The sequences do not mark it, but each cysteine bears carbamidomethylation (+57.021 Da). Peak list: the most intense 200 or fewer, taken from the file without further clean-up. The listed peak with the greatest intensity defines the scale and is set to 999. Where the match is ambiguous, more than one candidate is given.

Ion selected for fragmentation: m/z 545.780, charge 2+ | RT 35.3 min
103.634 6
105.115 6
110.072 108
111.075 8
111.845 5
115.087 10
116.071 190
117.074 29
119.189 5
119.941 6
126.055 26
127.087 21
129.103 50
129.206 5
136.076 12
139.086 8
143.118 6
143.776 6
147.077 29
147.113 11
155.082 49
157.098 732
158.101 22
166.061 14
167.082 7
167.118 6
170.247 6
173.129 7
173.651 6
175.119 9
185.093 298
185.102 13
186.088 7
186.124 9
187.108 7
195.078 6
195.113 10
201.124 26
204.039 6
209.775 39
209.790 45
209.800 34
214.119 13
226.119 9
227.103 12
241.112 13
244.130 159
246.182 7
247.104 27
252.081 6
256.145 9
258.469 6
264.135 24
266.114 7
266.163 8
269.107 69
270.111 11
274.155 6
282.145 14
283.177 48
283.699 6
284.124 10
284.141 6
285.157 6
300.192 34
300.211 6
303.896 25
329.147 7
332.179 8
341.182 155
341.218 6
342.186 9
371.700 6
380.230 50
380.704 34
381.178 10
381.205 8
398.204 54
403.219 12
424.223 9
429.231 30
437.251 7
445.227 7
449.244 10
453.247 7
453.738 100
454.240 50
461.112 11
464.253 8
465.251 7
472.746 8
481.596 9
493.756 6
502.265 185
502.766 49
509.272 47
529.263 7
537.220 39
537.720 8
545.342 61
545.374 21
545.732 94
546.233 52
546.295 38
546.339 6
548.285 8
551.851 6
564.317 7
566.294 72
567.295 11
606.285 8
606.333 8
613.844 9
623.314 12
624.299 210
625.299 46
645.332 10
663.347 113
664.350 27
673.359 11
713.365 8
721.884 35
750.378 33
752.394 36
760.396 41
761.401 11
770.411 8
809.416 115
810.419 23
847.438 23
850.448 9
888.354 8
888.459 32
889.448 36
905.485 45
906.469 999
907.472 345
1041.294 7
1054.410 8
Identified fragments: 127.087 [PG-CO internal] | 147.077 [y1] | 155.082 [PG internal] | 157.098 [a2] | 158.101 [a2 M+1] | 167.082 [b2-H2O] | 167.118 [PP-CO internal] | 185.093 [b2] | 186.124 [GK internal] | 195.113 [PP internal] | 226.119 [y2-H2O] | 227.103 [y2-NH3] | 244.130 [y2] | 264.135 [b3-H2O] | 282.145 [b3] | 283.177 [PGK internal] | 284.124 [PQ[Deamidated]G internal] | 341.182 [y3] | 342.186 [y3 M+1] | 380.230 [PPGK internal] | 381.178 [y4-NH3] | 398.204 [y4] | 424.223 [b9^2] | 445.227 [y9-NH3^2] | 453.738 [y9^2] | 454.240 [y9^2 M+1] | 472.746 [b10^2] | 493.756 [y10-NH3^2] | 502.265 [y10^2] | 502.766 [y10^2 M+1] | 509.272 [PGKPQ[Deamidated] internal] | 564.317 [b6] | 566.294 [PGKPQ[Deamidated]G internal] | 567.295 [PGKPQ[Deamidated]G internal M+1] | 624.299 [y6] | 625.299 [y6 M+1] | 750.378 [b8] | 752.394 [y7] | 809.416 [y8] | 810.419 [y8 M+1] | 847.438 [b9] | 889.448 [y9-NH3] | 906.469 [y9] | 907.472 [y9 M+1]
Possible identities:
* SPPGKPQ[Deamidated]GPPQ | confident, 99%
Modifications: deamidation on Q7
Monoisotopic mass: 1089.5455 Da
Matched intensity: 68%
Order taken from the database: none

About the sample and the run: This sample is of Homo sapiens origin. Conditions of this sample: material: stimulated saliva; extract: LysC and trypsin digest; method: nano-LC C18 reversed phase, Q Exactive HF, top12 DDA HCD. Tandem mass spectra were obtained by HCD.